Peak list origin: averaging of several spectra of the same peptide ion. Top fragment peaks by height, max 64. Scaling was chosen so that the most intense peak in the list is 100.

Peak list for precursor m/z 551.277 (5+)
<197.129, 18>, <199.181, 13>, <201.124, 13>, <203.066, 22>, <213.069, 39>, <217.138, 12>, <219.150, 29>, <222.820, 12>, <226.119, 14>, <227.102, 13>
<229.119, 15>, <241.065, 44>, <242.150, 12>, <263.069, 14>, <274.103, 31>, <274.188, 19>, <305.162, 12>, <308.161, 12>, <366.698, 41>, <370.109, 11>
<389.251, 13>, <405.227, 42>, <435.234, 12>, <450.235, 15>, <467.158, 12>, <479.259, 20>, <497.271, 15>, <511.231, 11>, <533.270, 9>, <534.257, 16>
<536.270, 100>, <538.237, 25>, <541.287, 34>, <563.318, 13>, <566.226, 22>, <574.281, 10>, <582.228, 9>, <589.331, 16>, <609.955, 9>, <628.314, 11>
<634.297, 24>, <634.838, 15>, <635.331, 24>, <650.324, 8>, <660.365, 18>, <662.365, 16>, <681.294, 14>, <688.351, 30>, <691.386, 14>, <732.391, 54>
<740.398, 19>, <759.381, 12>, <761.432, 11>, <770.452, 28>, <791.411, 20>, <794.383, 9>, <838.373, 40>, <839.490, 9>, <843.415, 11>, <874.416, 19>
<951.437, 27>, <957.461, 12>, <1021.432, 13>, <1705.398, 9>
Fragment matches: y3+ 389.251, b6-H2O+ 479.259, b6+ 497.271, y10++ 574.281, y5+ 589.331, y17+++ 609.955, y6+ 660.365, y7+ 791.411, b18-NH3++ 843.415, y8+ 951.437
Top candidate: ALPAGSLAMIVGGHSQDPVC[Carbamidomethyl]MAAENKK
Certainty: 0.90
Molecular formula: C116H194N34O37S3
Intensity explained: 12%
Backbone bonds with an ion: 8 of 26
Protein's organism: Escherichia coli

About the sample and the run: Taxon: Escherichia coli. Acquired with HCD fragmentation.